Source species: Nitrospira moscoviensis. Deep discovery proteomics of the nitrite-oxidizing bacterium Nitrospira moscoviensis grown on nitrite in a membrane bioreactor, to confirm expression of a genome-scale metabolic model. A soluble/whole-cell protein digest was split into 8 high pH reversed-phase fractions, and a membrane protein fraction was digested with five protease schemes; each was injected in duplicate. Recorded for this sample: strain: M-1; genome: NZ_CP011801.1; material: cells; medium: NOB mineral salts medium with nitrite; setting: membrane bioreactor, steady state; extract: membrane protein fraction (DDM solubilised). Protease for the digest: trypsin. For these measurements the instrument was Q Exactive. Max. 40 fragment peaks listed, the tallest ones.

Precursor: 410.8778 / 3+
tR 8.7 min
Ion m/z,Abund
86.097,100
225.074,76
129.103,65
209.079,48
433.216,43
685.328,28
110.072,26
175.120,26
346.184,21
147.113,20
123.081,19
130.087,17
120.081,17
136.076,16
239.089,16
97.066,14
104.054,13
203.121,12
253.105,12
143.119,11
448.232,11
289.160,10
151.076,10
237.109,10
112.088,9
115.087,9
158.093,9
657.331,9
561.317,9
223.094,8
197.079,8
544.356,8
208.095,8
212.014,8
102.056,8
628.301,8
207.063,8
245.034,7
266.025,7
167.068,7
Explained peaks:
m/z 86.097: imm L/I
m/z 102.056: imm E
m/z 112.088: imm R-NH3
m/z 158.093: y1-NH3
m/z 175.120: y1
m/z 289.160: y3
m/z 346.184: y4
m/z 433.216: y5
m/z 628.301: b6
m/z 657.331: a7
m/z 685.328: b7
Suggested sequence: LRGDGEGLSGGGR (99%)
Formula: C48H83N19O19 | Monoisotopic mass: 1229.6113 Da | Mass error: +0.3 ppm | Matched intensity: 35% | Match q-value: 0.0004 | Protein: Vitamin B12-dependent ribonucleotide reductase (nrdJ, A0A0K2GCN6) | Position in protein: 222-234 | Taxon: Nitrospira moscoviensis